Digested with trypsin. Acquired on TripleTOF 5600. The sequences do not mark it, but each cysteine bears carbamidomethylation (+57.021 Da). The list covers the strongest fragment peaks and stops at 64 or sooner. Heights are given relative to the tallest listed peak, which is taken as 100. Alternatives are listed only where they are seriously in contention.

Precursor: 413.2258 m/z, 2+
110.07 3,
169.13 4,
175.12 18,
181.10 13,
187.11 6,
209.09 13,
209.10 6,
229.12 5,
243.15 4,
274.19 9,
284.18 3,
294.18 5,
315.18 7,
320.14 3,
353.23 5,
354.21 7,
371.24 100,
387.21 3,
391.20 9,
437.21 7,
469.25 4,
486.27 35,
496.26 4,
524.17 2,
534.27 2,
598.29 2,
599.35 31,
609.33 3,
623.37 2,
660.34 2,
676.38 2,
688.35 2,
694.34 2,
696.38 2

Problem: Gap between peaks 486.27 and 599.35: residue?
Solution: A gap of 113.08 fits leucine or isoleucine (L/I), residue mass 113.08.

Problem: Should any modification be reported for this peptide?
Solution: Negative.

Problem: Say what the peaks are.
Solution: 175.12: y1; 371.24: y3; 486.27: y4; 599.35: y5; 353.23: y3-H2O; 354.21: y3-NH3; 437.21: b4-H2O

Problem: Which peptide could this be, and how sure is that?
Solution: EPIDPVR
Conf.: 0.99

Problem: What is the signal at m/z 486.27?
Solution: The annotation at m/z 486.27 is y4, which stands for the last 4 residues (DPVR), charge 1+.